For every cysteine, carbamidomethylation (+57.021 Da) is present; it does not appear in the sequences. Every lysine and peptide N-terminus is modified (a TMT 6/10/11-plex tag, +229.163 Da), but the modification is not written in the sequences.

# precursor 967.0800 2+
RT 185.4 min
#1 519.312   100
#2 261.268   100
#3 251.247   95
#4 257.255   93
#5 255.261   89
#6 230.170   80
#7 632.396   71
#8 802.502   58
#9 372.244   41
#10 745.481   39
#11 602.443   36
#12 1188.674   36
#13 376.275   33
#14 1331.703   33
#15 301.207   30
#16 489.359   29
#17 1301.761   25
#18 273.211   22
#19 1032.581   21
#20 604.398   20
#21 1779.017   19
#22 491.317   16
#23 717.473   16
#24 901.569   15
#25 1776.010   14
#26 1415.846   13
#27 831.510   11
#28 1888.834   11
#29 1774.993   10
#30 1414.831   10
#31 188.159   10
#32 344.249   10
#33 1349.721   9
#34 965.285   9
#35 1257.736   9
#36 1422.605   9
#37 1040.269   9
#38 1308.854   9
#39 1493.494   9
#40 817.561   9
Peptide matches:
1) AAFLLGVNSNDLLK	confident
Formula: C83[13C]8H151N19[15N]2O24
Theoretical neutral mass: 1932.1450 Da
Precursor mass error: +0.2 ppm
Matched intensity: 58%
Cleavages seen: 12 of 13
Identified fragments:
#1 519.312   100 "b3"
#2 261.268   100 "?"
#3 251.247   95 "?"
#4 257.255   93 "?"
#5 255.261   89 "?"
#6 230.170   80 "tag ion"
#7 632.396   71 "b4"
#8 802.502   58 "b6"
#9 372.244   41 "b2"
#10 745.481   39 "b5"
#11 602.443   36 "y3"
#12 1188.674   36 "y9"
#13 376.275   33 "y1"
#14 1331.703   33 "b11"
#15 301.207   30 "b1"
#16 489.359   29 "y2"
#17 1301.761   25 "y10"
#18 273.211   22 "a1"
#19 1032.581   21 "y7"
#20 604.398   20 "a4"
#21 1779.017   19 "?"
#22 491.317   16 "a3"
#23 717.473   16 "y4"
#24 901.569   15 "b7"
#25 1776.010   14 "?"
#26 1415.846   13 "?"
#27 831.510   11 "y5"
#28 1888.834   11 "?"
#29 1774.993   10 "?"
#30 1414.831   10 "?"
#31 188.159   10 "?"
#32 344.249   10 "a2"
#33 1349.721   9 "?"
#34 965.285   9 "?"
#35 1257.736   9 "?"
#36 1422.605   9 "?"
#37 1040.269   9 "?"
#38 1308.854   9 "?"
#39 1493.494   9 "?"
#40 817.561   9 "?"

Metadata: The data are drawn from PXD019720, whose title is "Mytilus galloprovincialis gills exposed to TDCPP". Species sampled: Mytilus galloprovincialis. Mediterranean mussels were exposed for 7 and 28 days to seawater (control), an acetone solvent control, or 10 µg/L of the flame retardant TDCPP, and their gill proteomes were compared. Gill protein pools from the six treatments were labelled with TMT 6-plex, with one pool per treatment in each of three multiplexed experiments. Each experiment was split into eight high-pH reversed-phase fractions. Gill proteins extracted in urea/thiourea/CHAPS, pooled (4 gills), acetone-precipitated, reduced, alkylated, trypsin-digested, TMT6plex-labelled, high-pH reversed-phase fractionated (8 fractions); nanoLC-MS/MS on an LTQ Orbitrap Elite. The sample: run type: fraction series; material: gills; mixed conditions: control, solvent control (acetone) and TDCPP 10 µg/L at 7 and 28 days; extract: high pH reversed-phase peptide fraction; fraction: fraction 8. The proteins underwent trypsin digestion. The spectra were recorded on LTQ Orbitrap Elite.